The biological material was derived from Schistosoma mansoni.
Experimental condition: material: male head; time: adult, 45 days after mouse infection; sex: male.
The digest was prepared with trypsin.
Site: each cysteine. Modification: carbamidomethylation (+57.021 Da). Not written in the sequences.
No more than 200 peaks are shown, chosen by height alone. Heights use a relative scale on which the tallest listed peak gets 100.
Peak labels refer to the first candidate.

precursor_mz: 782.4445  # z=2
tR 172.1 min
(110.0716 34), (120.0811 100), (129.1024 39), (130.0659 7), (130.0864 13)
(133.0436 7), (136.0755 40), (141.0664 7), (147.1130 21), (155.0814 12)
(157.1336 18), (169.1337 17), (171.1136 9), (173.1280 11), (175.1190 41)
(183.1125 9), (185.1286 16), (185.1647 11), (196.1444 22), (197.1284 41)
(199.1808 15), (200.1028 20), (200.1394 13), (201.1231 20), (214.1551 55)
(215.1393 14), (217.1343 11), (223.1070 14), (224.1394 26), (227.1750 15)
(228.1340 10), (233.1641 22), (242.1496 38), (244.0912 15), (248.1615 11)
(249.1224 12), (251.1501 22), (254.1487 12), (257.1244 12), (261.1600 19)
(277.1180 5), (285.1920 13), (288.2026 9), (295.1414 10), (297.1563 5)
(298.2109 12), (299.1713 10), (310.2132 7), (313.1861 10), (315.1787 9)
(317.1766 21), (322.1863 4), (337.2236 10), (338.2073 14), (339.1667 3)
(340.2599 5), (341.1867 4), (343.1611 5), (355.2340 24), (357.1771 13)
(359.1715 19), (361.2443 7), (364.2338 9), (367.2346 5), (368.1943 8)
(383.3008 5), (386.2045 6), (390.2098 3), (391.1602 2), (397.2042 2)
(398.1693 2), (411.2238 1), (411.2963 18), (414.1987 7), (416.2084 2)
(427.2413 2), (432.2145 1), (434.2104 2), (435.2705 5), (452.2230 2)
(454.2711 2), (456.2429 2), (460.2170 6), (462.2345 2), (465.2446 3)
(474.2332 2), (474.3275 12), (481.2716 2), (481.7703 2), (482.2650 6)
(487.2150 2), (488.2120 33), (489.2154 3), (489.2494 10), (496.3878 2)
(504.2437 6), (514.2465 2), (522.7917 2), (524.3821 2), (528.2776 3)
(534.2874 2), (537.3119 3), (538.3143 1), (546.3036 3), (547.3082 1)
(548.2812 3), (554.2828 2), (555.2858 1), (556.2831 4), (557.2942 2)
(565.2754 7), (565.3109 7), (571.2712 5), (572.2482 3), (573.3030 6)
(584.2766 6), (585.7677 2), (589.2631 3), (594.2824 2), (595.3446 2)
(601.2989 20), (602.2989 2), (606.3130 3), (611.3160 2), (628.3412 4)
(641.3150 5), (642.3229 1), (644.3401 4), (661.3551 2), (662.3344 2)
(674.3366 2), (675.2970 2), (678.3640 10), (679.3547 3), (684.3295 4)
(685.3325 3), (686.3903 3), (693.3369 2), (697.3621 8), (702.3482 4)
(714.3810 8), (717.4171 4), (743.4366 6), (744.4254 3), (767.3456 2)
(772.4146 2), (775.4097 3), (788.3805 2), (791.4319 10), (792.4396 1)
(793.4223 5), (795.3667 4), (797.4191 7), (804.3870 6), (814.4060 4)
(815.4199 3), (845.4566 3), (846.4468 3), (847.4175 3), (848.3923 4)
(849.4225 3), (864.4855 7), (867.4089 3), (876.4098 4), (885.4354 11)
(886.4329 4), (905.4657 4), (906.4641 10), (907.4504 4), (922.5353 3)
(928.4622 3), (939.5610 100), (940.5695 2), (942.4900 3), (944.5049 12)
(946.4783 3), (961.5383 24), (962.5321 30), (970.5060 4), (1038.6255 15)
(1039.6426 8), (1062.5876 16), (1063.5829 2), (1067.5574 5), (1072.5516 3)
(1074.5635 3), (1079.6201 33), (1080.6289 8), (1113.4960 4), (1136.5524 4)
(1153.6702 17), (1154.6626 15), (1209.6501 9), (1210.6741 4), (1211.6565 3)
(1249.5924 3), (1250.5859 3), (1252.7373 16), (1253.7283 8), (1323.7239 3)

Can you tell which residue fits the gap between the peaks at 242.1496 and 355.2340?
The peaks are 113.0844 apart, matching leucine or isoleucine (L/I) with residue mass 113.0841.

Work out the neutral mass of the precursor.
Applying (m/z − 1.00728) × 2 yields 1562.874 Da.

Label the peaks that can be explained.
147.1130 (y1), 248.1615 (y2), 361.2443 (y3), 474.3275 (y4), 717.4171 (y6), 864.4855 (y7), 961.5383 (y8), 481.2716 (y8++), 1062.5876 (y9), 1209.6501 (y10), 242.1496 (b2), 355.2340 (b3), 129.1024 (y1-H2O), 130.0864 (y1-NH3), 522.7917 (y9-H2O++), 224.1394 (b2-H2O), 337.2236 (b3-H2O), 338.2073 (b3-NH3), 1072.5516 (b9-H2O), 214.1551 (a2), 339.1667 (int. NEL-H2O), 357.1771 (int. NEL), 359.1715 (int. PFN), 391.1602 (int. FNE), 460.2170 (int. TPFN), 488.2120 (int. PFNE), 504.2437 (int. FNEL), 601.2989 (int. PFNEL), 714.3810 (int. PFNELL), 120.0811 (imm. F), 489.2154 (int. PFNE iso1), 602.2989 (int. PFNEL iso1), 1063.5829 (y9 iso1)

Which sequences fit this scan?
QLIFTPFNELLTK (very strong, 99%)

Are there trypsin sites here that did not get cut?
None.

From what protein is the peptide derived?
Laminin subunit alpha-1 (A0A5K4FDV5), residues 3207 to 3219.

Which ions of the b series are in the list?
b2 and b3.

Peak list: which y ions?
y1, y2, y3, y4, y6, y7, y8, y9 and y10.